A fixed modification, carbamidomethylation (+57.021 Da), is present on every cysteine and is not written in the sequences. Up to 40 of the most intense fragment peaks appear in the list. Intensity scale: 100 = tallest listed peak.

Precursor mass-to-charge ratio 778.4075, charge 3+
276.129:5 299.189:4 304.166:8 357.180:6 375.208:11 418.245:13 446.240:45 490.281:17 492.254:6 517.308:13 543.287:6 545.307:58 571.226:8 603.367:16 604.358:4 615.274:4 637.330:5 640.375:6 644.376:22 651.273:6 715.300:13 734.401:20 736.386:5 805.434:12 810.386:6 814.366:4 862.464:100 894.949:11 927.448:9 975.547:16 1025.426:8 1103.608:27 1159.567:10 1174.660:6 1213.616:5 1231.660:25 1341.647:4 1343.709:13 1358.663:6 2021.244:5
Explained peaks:
b3: 304.166
b4: 375.208
a5: 418.245
b5: 446.240
y4: 490.281
b6: 545.307
y5: 603.367
b7: 644.376
y6: 734.401
y7: 805.434
y8: 862.464
y18^2: 894.949
y9: 975.547
y10: 1103.608
b13: 1159.567
y11: 1174.660
y12: 1231.660
b15-NH3: 1341.647
b15: 1358.663
Peptide matches:
- GFVAAVVN(deam)GSAQGAQIGAMLMAIR	90%
- GFVAAVVNGSAQ(deam)GAQIGAMLMAIR	5%
The site of the modification is ambiguous.
Modifications: deamidation on N8; Precursor mass error: -1.1 ppm; Cleavages seen: 14 of 23; From protein: Thymidine phosphorylase (TYMP, P19971); Measured neutral mass: 2332.201 Da

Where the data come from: Taxonomy: Homo sapiens. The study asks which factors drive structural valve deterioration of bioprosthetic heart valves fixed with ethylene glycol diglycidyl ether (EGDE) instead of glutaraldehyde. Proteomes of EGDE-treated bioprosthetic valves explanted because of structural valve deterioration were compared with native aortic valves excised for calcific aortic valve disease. The protein sample was treated with trypsin for digestion. Mass spectrometer: maXis.